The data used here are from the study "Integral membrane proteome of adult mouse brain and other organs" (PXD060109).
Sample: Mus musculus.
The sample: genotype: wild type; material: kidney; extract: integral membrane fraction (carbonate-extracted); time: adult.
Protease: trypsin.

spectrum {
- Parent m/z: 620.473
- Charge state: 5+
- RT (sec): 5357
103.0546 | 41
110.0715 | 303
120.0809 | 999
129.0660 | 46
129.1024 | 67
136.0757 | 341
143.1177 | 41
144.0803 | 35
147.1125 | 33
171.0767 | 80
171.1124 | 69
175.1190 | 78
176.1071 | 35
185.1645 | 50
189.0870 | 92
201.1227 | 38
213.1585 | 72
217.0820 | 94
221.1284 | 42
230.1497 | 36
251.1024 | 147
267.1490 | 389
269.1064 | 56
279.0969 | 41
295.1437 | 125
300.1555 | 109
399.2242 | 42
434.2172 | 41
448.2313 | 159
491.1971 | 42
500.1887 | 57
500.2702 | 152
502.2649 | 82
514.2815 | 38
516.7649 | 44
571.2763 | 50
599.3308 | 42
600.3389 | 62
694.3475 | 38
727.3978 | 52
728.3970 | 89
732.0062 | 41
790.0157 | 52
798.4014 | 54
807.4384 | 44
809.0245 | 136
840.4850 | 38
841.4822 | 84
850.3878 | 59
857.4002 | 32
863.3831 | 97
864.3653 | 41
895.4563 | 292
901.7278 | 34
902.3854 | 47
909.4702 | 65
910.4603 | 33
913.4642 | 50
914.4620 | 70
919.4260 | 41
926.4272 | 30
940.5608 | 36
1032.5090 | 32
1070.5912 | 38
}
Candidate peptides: {"FFTDYGC[+71.0371]DIEHGSVC[+57.0215]TYHPGAVHC[+57.0215]VR": 0.70, "something unlisted": 0.30}
Precursor neutral mass: 3097.329 Da
Assigned peaks: 110.0715 is Imm-H, 120.0809 is Imm-F, 129.0660 is internal-GA, 136.0757 is Imm-Y, 143.1177 is internal-AV-CO, 171.1124 is internal-AV, 175.1190 is y1, 189.0870 is internal-TD-CO, 217.0820 is internal-TD, 251.1024 is internal-DY-CO, 267.1490 is a2, 279.0969 is internal-DY, 295.1437 is b2, 434.2172 is y3, 448.2313 is y8++, 516.7649 is y9++, 571.2763 is y4, 732.0062 is y19+++, 790.0157 is y20+++, 798.4014 is y7, 809.0245 is y21+++, 850.3878 is y15++, 863.3831 is y22+++, 895.4563 is y8, 901.7278 is y23+++, 1032.5090 is y9